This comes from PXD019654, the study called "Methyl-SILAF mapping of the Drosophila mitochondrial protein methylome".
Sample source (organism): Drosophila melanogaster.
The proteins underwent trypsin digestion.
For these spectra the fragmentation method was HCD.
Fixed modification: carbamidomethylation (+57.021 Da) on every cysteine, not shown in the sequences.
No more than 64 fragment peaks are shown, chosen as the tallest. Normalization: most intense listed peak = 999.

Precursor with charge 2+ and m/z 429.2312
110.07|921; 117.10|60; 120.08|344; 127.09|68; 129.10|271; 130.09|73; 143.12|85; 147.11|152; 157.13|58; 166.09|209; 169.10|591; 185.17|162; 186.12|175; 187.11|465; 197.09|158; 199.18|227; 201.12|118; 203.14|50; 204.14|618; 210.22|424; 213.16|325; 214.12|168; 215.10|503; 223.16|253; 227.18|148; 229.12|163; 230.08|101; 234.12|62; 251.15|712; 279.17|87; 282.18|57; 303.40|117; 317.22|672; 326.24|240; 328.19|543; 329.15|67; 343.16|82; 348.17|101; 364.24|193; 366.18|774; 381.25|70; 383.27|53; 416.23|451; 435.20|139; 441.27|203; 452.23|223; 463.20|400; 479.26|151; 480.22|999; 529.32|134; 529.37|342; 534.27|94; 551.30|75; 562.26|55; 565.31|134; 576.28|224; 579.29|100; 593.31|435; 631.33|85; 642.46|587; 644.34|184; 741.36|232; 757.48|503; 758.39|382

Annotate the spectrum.
y1 +F 166.09
y2 +I 279.17
y3 +H 416.23
y4 +L 529.32
y5 +D 644.34
y6 +N 758.39
b2 +VN 214.12
b3 +D 329.15
b5 +LH 579.29
y6-NH3 741.36
b2-NH3 197.09
b5-NH3 562.26
a2 186.12
a5 551.30
int NDL 343.16
int LHI 364.24
int DLH 366.18
int DLHI 479.26
int NDLH 480.22
H immonium 110.07
F immonium 120.08

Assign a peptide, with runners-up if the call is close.
VNDLHIF (prob. 99%)